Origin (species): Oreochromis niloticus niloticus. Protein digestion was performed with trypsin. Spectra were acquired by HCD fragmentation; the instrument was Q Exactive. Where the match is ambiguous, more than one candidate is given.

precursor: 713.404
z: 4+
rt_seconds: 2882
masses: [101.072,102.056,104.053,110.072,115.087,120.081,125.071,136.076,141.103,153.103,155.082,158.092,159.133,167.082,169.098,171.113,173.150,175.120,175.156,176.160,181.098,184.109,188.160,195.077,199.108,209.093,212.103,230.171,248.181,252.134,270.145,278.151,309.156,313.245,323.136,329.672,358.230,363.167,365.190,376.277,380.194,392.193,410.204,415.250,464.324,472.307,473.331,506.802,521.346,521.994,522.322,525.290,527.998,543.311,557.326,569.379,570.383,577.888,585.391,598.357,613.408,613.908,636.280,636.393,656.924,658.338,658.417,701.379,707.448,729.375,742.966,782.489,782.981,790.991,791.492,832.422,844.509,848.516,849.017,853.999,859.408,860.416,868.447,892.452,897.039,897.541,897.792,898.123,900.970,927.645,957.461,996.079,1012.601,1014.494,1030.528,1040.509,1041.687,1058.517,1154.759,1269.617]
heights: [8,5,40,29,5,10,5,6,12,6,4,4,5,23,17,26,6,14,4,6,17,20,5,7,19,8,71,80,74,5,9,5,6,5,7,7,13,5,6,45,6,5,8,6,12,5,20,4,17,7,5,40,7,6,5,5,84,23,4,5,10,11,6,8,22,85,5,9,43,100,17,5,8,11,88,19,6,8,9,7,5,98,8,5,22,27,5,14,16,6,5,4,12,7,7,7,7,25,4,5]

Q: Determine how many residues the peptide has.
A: Residues: 21.

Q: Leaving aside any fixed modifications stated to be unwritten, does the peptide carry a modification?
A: Yes. To be listed: a TMT 6/10/11-plex tag on the N-terminus, a TMT 6/10/11-plex tag on K18 and a TMT 6/10/11-plex tag on K21.

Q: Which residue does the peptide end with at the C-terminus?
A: Lysine, symbol K.

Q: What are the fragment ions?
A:
y1 +K[+229.1629] 376.277
y2 +P 473.331
y3 +P 570.383
y4 +K[+229.1629] 927.645
y4 2+ 464.324
y5 +N 1041.687
y5 2+ 521.346
y6 +L 1154.759
y6 2+ 577.888
y7 2+ +A 613.408
y8 2+ +S 656.924
y9 2+ +T 707.448
y10 2+ +A 742.966
y11 2+ +P 791.492
y11 3+ 527.998
y12 2+ +N 848.516
y13 2+ +P 897.039
y13 3+ 598.357
b1 +[+229.1629]-Q 358.230
b2 +G 415.250
b3 +Q 543.311
b4 +D 658.338
b5 +A 729.375
b6 +M 860.416
b7 +P 957.461
b8 +T 1058.517
b10 +PN 1269.617
y6-NH3 2+ 569.379
y11-H2O 2+ 782.489
y11-NH3 2+ 782.981
b8-H2O 1040.509
a5 701.379
a6 832.422
a8 1030.528
int(PA-CO) 141.103
int(PA) 169.098
int(PT-CO) 171.113
int(PT-H2O) 181.098
int(PN-CO) 184.109
int(PT) 199.108
int(PN) 212.103
int(PAT-H2O) 252.134
int(PAT) 270.145
int(PNP) 309.156
int(PNPA) 380.194
int(PTPN) 410.204
int(NK[+229.1629]) 472.307
int(LNK[+229.1629]) 585.391
immonium Q 101.072
immonium M 104.053
whole tag 230.171
y7 2+ isotope 613.908
y12 2+ isotope 849.017
y13 2+ isotope 897.541

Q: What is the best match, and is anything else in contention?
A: [+229.1629]-QGQDAMPTPNPATSALNK[+229.1629]PPK[+229.1629]
Estimated confidence: 90%
Alternative assignments: none